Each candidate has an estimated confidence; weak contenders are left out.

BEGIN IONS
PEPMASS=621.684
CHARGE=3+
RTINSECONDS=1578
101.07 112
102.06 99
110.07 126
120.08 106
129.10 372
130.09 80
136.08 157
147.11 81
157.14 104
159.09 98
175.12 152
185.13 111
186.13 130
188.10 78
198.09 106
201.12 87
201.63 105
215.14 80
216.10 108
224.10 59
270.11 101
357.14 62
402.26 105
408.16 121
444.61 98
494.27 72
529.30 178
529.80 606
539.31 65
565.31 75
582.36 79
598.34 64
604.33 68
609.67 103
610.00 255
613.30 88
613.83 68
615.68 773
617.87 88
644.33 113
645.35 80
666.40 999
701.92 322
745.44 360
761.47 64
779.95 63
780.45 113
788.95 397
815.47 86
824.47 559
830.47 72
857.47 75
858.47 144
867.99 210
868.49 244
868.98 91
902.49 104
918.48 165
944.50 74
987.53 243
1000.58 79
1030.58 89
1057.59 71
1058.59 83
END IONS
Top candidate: QSASSAPAHLLAVIDRAR (confidence 99%)
PTMs: none; Elemental formula: C79H135N27O25; Calculated mass: 1862.0122 Da; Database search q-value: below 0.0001; Precursor neutral mass: 1862.030 Da
Peak annotations: 175.12 (y1 +R) | 402.26 (y3 +RA) | 201.63 (y3++) | 582.36 (y10++) | 617.87 (y11++ +A) | 666.40 (y12++ +P) | 701.92 (y13++ +A) | 745.44 (y14++ +S) | 788.95 (y15++ +S) | 824.47 (y16++ +A) | 867.99 (y17++ +S) | 216.10 (b2 +QS) | 779.95 (y15-H2O++) | 780.45 (y15-NH3++) | 815.47 (y16-H2O++) | 198.09 (b2-H2O) | 270.11 (b3-NH3) | 357.14 (b4-NH3) | 101.07 (a1) | 188.10 (a2) | 615.68 (precursor-H2O+++) | 157.14 (int LA-CO) | 185.13 (int LA) | 110.07 (imm. H) | 868.49 (y17++ iso1)

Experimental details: Sampled organism(s): Acididesulfobacillus acetoxydans. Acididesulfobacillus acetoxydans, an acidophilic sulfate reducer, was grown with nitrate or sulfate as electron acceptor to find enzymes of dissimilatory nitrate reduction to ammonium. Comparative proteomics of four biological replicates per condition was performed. Sample conditions: strain: DSM 29876; material: cells; medium: anoxic basal medium with glycerol and yeast extract; time: mid-exponential phase; treatment: nitrate as electron acceptor (20 mM nitrate). The proteins were cleaved with trypsin. Instrument: Orbitrap Exploris 480, HCD.